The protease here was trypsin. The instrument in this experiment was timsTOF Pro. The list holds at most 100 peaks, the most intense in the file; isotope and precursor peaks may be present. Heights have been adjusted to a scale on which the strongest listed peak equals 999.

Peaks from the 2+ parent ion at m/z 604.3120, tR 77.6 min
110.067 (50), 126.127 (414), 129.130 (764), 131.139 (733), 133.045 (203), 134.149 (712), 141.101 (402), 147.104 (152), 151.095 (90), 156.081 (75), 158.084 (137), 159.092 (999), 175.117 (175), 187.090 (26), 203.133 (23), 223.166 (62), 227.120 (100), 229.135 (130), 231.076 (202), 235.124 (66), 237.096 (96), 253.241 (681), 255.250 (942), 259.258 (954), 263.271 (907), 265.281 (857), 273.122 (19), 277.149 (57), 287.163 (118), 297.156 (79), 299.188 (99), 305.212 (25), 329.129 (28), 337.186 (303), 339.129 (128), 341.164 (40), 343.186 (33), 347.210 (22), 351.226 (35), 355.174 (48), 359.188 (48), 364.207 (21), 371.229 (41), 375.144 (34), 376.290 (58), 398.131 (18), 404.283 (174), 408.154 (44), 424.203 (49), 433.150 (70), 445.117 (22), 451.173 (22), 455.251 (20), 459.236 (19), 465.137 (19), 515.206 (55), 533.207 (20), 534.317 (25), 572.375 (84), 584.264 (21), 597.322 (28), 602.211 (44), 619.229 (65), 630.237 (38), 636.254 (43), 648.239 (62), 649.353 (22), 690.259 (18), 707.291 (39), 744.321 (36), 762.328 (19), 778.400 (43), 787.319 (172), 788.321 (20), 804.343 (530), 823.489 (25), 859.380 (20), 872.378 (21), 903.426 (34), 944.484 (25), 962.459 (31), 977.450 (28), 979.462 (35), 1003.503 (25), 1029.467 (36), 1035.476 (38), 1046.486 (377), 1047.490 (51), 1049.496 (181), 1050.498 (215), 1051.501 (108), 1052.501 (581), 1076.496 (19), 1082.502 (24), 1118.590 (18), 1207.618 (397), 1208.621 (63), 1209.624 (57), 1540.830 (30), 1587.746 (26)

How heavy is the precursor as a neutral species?
A neutral mass of 1206.609 Da follows from (m/z − 1.00728) × 2.

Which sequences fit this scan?
(tmtpro)-VPAWC(cam)DR (90%)

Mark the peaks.
immonium W: 159.092
reporter: 129.130
reporter: 131.139
reporter: 134.149
y6: 804.343
reporter: 126.127
precursor: 1207.618
y1: 175.117
b1: 404.283
y6-NH3: 787.319
b3: 572.375
y3-NH3: 433.150
y4-NH3: 619.229
precursor 13C: 1208.621
a1: 376.290
precursor 13C2: 1209.624
y4: 636.254
y5: 707.291
cleaved tag: 305.212
y6-NH3 13C: 788.321
y2-NH3: 273.122
y5-NH3: 690.259

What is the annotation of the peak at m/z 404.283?
m/z 404.283: b1, the first residue (V), charge 1+.

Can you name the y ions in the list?
y1, y4, y5 and y6.

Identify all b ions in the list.
b1 and b3.